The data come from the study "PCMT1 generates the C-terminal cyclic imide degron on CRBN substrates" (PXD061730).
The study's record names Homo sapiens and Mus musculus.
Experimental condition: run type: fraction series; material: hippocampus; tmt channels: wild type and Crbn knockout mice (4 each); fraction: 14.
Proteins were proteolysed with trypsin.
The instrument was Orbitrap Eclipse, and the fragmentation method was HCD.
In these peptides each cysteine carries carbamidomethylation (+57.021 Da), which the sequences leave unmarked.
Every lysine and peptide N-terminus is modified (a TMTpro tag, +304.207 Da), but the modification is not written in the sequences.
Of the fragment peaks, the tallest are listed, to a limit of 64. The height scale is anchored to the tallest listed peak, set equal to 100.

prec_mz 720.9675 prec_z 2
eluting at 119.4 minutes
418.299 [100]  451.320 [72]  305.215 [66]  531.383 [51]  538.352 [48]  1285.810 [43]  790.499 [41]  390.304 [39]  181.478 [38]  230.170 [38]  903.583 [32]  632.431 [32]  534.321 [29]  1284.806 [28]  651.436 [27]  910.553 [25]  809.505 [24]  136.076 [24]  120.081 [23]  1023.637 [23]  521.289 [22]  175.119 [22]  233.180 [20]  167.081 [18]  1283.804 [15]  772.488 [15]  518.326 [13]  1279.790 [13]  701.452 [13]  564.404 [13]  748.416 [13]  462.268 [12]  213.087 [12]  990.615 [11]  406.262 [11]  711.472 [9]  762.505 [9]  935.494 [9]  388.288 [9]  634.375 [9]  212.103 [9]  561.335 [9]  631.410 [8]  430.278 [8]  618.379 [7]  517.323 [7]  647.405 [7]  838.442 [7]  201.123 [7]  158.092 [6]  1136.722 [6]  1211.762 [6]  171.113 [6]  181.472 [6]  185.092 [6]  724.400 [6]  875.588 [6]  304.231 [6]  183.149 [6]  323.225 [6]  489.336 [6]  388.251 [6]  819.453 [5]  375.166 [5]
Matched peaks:
451.320	y1
538.352	y2
651.436	y3
809.505	y5
910.553	y6
1023.637	y7
418.299	b1
531.383	b2
632.431	b3
790.499	b5
903.583	b6
990.615	b7
701.452	b4-18
772.488	b5-18
390.304	a1
762.505	a5
875.588	a6
201.123	internal-LS
305.215	cleaved tag
Peptide call: LLTSALSK 0.70
Observed mass: 1439.920 Da